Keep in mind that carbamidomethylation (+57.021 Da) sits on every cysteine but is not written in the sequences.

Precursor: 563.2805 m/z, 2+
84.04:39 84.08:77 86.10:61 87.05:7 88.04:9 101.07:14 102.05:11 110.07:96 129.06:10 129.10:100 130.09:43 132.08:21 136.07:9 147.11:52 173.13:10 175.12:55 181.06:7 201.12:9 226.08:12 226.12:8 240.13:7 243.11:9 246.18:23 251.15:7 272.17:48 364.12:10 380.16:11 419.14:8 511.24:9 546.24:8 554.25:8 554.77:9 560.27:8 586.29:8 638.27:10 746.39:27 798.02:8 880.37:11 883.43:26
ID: NQHLEEEVK 0.95
Modifications: none; Calculated monoisotopic mass: 1124.5462 Da; Mass error: +0.2 ppm; Bonds covered: 4 of 8; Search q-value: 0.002; Protein match: Serine/threonine-protein kinase MRCK alpha (Cdc42bpa, Q3UU96); Protein positions: 797-805; Taxon: Mus musculus
What each peak is: 147.11 y1; 246.18 y2; 746.39 y6; 883.43 y7; 243.11 b2; 380.16 b3; 880.37 b7; 129.10 y1-18; 130.09 y1-17; 226.08 b2-17; 87.05 a1; 554.77 p-17(2+); 251.15 internal-HL; 84.04 imm. E-18; 84.08 imm. K-17; 86.10 imm. L/I; 101.07 imm. Q; 102.05 imm. E; 110.07 imm. H

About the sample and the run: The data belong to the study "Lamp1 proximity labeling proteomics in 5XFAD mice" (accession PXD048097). The sample material stems from Mus musculus. Sample details: treatment: proximity labeling with Lamp1 bait. The enzyme used for digestion was trypsin. MS2 spectra: HCD, acquired on Q Exactive.